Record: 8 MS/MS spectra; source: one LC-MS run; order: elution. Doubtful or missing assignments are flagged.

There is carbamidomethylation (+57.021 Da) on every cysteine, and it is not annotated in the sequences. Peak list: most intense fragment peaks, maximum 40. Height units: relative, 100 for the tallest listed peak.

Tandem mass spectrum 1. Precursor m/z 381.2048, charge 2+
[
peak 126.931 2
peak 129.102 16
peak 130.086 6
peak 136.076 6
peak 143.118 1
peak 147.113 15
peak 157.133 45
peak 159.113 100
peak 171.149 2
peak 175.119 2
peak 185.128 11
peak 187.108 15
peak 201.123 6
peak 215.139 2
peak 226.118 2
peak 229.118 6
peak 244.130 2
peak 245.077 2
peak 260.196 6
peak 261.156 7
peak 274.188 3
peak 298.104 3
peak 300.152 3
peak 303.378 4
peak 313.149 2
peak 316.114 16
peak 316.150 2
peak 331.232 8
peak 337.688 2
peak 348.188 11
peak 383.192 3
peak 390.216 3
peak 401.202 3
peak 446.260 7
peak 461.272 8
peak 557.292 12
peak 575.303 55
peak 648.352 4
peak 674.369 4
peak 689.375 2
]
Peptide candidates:
1. SVEDAIK (uncertain)
2. SVEDALK (uncertain)
3. VSEDAIK (outside chance)
Fragment annotation for the leading candidate: y(1)-H2O at 129.102, y(1)-NH3 at 130.086, y(1) at 147.113, AI-CO internal at 157.133, a(2) at 159.113, AI internal at 185.128, b(2) at 187.108, VE-CO internal at 201.123, VE internal at 229.118, ED internal at 245.077, y(2) at 260.196, EDA-H2O internal at 298.104, DAI internal at 300.152, EDA internal at 316.114, b(3) at 316.150, y(3) at 331.232, y(6) 2+ at 337.688, y(4) at 446.260, y(5)-H2O at 557.292, y(5) at 575.303, y(6) at 674.369

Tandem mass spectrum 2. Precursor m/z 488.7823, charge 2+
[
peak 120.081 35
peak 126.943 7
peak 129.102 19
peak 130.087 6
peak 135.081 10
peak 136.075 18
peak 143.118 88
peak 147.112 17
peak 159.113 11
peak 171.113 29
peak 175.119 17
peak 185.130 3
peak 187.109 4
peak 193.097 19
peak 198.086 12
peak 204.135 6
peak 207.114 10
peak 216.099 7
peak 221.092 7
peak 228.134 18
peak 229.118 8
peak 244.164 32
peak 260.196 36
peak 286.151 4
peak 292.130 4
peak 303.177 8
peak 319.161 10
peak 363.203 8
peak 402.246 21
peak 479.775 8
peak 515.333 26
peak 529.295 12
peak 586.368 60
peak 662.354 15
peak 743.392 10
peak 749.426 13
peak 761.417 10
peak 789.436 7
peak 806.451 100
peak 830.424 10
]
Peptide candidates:
1. GIGYAIVQR (secure)
Modified residues: none; Stretches of unproven order: G1-I2
Fragment annotation: immonium Y at 136.075, a(2) at 143.118, b(2) at 171.113, y(1) at 175.119, AI internal at 185.130, GY-CO internal at 193.097, GY internal at 221.092, b(3) at 228.134, y(2)-NH3 at 286.151, GYA internal at 292.130, y(2) at 303.177, y(3) at 402.246, p-H2O 2+ at 479.775, y(4) at 515.333, y(5) at 586.368, y(6) at 749.426, y(7) at 806.451

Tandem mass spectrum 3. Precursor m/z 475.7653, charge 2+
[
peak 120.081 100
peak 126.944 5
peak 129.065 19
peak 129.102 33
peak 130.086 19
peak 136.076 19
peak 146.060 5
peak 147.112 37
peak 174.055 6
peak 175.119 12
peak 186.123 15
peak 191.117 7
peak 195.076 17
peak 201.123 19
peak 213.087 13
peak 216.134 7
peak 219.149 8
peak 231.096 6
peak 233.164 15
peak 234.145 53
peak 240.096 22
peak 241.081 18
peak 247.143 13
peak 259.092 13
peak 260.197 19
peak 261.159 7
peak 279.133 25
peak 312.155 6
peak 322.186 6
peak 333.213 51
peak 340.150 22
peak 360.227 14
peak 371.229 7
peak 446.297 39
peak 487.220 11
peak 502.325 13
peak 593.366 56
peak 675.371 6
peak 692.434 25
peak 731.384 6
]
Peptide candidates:
1. EEVFIVSK (secure)
Modified residues: none; Stretches of unproven order: none
Fragment annotation: immonium F at 120.081, y(1)-H2O at 129.102, y(1)-NH3 at 130.086, y(1) at 147.112, y(2)-H2O at 216.134, VF-CO internal at 219.149, a(2) at 231.096, FI-CO internal at 233.164, y(2) at 234.145, b(2)-H2O at 241.081, VF internal at 247.143, b(2) at 259.092, FI internal at 261.159, y(3) at 333.213, b(3)-H2O at 340.150, VFI internal at 360.227, y(4) at 446.297, b(4)-H2O at 487.220, y(5) at 593.366, y(6) at 692.434

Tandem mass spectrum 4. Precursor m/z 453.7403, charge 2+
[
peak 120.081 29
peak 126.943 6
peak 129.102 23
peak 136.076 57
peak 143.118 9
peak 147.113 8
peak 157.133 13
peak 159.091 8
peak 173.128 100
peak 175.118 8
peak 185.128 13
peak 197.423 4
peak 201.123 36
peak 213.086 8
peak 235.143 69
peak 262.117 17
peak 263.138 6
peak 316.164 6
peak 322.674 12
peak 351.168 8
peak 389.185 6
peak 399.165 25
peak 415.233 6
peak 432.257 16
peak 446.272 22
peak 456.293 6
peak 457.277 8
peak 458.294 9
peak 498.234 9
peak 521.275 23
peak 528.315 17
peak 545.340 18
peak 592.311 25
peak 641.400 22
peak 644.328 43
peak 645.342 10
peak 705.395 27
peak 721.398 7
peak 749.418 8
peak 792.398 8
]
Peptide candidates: unidentified

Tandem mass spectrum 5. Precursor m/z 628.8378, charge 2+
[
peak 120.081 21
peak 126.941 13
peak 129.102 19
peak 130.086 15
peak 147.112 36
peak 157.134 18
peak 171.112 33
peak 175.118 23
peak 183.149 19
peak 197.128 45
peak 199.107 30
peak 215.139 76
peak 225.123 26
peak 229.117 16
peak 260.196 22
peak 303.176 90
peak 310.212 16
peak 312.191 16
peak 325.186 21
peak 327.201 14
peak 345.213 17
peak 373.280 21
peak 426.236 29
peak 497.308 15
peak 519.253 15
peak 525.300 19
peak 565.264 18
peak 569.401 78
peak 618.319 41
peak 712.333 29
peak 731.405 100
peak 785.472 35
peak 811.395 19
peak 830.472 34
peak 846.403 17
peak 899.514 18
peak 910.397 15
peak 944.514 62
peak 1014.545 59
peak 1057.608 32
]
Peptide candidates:
1. ELDNSEPVLIK (secure)
Modified residues: none; Stretches of unproven order: E1-L2, S5-E6, P7-V8
Fragment annotation: y(1)-H2O at 129.102, y(1)-NH3 at 130.086, y(1) at 147.112, a(2) at 215.139, b(2)-H2O at 225.123, y(2) at 260.196, PVL internal at 310.212, y(3) at 373.280, y(5) at 569.401, y(7) at 785.472, y(8) at 899.514, y(9) at 1014.545
Looks chimeric with: TPLNVIVTDQR, 2+, precursor 628.36. Ions: y(1) at 175.118, b(2) at 199.107, y(2) at 303.176, b(3) at 312.191, b(4) at 426.236, y(4) at 519.253, b(5) at 525.300, y(5) at 618.319, y(6) at 731.405, y(7) at 830.472, y(8) at 944.514

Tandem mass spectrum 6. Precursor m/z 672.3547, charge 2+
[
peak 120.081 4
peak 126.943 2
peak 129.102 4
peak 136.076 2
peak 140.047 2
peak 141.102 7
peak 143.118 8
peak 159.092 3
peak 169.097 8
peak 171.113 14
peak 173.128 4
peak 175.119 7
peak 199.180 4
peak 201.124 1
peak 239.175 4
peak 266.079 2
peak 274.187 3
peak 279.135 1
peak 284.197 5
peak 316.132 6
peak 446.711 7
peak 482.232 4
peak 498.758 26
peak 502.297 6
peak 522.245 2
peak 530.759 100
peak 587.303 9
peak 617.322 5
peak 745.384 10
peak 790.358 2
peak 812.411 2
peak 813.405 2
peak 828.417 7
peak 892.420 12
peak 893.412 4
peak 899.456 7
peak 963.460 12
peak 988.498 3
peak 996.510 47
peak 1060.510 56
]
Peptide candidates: unknown

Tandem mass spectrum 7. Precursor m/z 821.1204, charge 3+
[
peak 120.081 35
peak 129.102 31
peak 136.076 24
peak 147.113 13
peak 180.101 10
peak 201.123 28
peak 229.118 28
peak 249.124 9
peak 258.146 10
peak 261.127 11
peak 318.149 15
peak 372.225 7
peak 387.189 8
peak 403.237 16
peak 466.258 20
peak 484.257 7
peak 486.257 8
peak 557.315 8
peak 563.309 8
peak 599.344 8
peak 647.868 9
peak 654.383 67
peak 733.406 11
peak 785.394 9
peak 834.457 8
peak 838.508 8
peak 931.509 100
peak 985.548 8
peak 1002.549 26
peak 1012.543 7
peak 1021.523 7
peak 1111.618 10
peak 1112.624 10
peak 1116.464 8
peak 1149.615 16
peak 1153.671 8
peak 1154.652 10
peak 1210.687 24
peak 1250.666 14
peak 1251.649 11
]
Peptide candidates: unidentified

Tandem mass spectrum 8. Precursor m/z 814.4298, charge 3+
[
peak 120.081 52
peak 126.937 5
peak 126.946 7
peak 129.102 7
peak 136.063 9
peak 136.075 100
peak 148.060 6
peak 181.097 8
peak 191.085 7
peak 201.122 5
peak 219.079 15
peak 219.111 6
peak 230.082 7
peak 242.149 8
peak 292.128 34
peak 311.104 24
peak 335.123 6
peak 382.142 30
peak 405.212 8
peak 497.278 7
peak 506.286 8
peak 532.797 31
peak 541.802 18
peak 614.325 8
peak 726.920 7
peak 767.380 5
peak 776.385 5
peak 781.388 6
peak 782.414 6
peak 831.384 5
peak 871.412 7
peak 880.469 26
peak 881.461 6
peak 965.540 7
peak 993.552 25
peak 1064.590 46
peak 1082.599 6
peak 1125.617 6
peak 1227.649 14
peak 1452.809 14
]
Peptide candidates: unidentified

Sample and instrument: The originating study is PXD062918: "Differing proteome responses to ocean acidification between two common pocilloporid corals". Species of origin: Stylophora pistillata. The study asks how two pocilloporid corals, Stylophora pistillata and Pocillopora damicornis, adjust their proteomes to ocean acidification. Colonies were kept for about two months in seawater at control (~480 ppm), moderate (~940 ppm) or high (~2800 ppm) pCO2, and whole-body tissue was analysed by label-free quantitative proteomics with three or more replicates per species and treatment. The sample: material: whole body tissue; treatment: seawater pCO2 ~940 ppm; time: 62 days; medium: seawater at 28 C; method: Q Exactive HF, label-free. The protease used was trypsin. The peptide ions were fragmented by HCD.